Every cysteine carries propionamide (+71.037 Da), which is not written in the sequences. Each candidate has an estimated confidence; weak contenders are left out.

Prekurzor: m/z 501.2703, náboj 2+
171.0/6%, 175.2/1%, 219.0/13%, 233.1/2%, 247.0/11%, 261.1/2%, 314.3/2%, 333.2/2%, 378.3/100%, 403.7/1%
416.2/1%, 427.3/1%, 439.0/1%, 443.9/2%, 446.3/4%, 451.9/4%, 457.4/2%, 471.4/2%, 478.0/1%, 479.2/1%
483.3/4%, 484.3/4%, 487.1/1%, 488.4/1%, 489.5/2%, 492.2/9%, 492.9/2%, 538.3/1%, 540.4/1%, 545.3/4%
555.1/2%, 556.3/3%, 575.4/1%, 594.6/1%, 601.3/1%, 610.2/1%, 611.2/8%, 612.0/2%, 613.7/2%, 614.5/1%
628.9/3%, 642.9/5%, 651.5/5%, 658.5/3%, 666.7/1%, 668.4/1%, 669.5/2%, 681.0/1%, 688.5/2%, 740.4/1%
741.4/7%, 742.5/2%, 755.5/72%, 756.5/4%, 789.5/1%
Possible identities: {"DMPLVLADK": "almost certain, 99%"}
Mods: none | Molecular formula: C44H76N10O14S | Calculated monoisotopic mass: 1000.5263 Da | Explained intensity: 71% | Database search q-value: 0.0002 | Observed mass: 1000.526 Da | Order taken from the database: D1-M2, L6-K9
Interpreted peaks: y4 (446.3); y5 (545.3); y6 (658.5); y7 (755.5); y7 2+ (378.3); b2 (247.0); b5 (556.3); b6-H2O (651.5); a2 (219.0); p-H2O 2+ (492.2); y7 isotope (756.5)

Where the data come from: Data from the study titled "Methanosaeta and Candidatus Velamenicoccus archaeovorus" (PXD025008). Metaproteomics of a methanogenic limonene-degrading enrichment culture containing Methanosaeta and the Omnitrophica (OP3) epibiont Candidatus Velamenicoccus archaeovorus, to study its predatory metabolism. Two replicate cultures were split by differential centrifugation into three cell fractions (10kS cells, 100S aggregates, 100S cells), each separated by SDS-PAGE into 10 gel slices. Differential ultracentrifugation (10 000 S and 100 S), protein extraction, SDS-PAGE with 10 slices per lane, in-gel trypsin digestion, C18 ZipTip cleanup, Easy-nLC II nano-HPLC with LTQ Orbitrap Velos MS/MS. Experimental condition: run type: fraction series; organism: Methanosaeta and Candidatus Velamenicoccus archaeovorus (enrichment culture); material: cells; medium: methanogenic medium with limonene as carbon source; extract: 10 000 S pellet (10kS cells); fraction: gel slice 04. The protease used was trypsin. The peptide ions were fragmented by CID; the mass spectrometer was LTQ Orbitrap Velos. Fragment tolerance: 0.5 m/z.